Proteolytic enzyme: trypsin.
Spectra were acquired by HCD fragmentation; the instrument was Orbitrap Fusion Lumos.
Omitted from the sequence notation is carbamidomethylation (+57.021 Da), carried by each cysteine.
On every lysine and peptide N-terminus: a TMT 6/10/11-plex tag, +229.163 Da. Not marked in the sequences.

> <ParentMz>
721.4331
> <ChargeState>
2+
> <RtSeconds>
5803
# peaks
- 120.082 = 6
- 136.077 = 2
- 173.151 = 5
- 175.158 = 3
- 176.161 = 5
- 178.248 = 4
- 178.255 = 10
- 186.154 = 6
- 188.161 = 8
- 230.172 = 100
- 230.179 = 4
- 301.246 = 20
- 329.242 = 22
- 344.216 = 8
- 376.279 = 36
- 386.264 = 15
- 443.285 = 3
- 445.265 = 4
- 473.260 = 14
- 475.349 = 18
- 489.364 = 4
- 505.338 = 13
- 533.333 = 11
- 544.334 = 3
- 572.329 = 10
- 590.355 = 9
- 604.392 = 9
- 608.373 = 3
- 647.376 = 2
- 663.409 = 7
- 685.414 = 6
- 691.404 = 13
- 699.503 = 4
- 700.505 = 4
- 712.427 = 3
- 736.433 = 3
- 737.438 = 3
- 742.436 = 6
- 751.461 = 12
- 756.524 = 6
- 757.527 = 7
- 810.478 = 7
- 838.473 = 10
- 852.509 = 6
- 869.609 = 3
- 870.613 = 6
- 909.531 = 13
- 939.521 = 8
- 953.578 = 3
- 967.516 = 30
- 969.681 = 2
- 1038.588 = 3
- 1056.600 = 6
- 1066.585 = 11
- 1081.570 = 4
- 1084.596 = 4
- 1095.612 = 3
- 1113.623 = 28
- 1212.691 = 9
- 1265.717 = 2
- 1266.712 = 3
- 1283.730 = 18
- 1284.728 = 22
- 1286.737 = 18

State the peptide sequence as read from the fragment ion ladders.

The precursor's neutral mass is 1440.852 Da, given m/z 721.4331 and charge 2+.

y series from the C-terminal end, starting value H2O + H+ (19.018):
y1 376.279: +357.261 = K(+229.16)
y2 475.349: +99.070 = V
y3 604.392: +129.043 = E
y4 751.461: +147.069 = F
y5 852.509: +101.048 = T
y6 909.531: +57.022 = G
y7 1056.600: +147.069 = F
y8 1113.623: +57.023 = G
The whole peptide (MH+) lies 328.24 above the last y ion, matching V with the terminal +229.16

We read the b series from the N-terminus, starting from a proton (1.007):
b1 329.242: +328.235 = V with the terminal +229.16
b2 386.264: +57.022 = G
b3 533.333: +147.069 = F
b4 590.355: +57.022 = G
b5 691.404: +101.049 = T
b6 838.473: +147.069 = F
b7 967.516: +129.043 = E
b8 1066.585: +99.069 = V
The last b ion falls 357.26 short of MH+ minus water, which corresponds to K(+229.16)

Match: VGFGTFEVK, calculated mass 1440.838 Da.

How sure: 0.99
Matched peaks:
230.172  whole tag
376.279  y1+
967.516  b7+
1113.623  y8+
329.242  b1+
301.246  a1+
475.349  y2+
386.264  b2+
691.404  b5+
909.531  y6+
505.338  a3+
751.461  y4+
533.333  b3+
1066.585  b8+
838.473  b6+
604.392  y3+
590.355  b4+
939.521  a7+
810.478  a6+
663.409  a5+
120.082  Imm-F
852.509  y5+
1056.600  y7+
1095.612  y8-H2O+
712.427  parent-H2O++
1038.588  y7-H2O+